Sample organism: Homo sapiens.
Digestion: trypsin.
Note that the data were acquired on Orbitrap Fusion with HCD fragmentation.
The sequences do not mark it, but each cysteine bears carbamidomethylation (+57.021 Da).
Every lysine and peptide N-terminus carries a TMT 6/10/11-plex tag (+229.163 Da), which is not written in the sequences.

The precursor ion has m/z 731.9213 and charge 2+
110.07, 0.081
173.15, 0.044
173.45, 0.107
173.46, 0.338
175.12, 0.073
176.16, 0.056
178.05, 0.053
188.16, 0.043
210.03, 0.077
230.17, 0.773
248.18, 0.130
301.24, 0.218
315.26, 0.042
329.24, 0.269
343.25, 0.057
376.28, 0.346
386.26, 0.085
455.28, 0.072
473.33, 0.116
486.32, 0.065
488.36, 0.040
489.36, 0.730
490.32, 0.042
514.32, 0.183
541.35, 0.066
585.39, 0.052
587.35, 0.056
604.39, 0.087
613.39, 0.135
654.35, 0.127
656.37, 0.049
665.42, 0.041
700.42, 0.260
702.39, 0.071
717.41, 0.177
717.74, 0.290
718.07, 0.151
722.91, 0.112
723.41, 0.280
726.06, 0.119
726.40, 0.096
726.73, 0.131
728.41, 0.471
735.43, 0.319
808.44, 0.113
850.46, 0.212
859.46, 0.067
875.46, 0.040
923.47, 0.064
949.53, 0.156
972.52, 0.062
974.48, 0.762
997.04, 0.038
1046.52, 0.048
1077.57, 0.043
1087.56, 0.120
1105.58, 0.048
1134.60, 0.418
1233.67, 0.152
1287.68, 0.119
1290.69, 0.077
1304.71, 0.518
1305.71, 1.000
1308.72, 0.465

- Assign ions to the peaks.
  230.17 -> whole tag | 301.24 -> a1 | 329.24 -> b1 | 376.28 -> y1 | 386.26 -> b2 | 486.32 -> a3 | 489.36 -> y2 | 514.32 -> b3 | 585.39 -> a4 | 604.39 -> y3 | 613.39 -> b4 | 700.42 -> a5 | 722.91 -> prec-H2O^2 | 723.41 -> prec-NH3^2 | 728.41 -> b5 | 735.43 -> y4 | 850.46 -> y5 | 859.46 -> b6 | 949.53 -> y6 | 974.48 -> b7 | 1087.56 -> b8 | 1134.60 -> y8

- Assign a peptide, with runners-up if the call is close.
  VGQVDMDIK, 0.99

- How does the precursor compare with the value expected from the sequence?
  Computed m/z 731.9206, giving +0.9 ppm error.